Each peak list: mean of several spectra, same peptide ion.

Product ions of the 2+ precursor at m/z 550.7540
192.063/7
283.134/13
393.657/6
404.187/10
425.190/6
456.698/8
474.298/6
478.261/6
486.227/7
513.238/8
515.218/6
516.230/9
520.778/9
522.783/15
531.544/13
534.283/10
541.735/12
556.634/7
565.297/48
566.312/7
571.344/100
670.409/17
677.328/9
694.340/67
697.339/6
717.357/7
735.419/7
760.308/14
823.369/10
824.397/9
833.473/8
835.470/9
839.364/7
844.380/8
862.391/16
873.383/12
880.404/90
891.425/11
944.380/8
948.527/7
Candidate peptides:
  GYGEEYINR: very high, 99%
Chemical formula: C48H69N13O17; Calculated monoisotopic mass: 1099.4934 Da; Cleavages seen: 4 of 8; Stretches of unproven order: G1-Y2, Y6-R9
Ion assignments: y4 565.30, y5 694.34, y6 823.37, y7 880.40, y5-NH3 677.33, y7-H2O 862.39, y8-H2O^2 513.24, precursor-H2O^2 541.74

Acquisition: This sample is of Zea mays origin. MS/MS fragmentation: CID.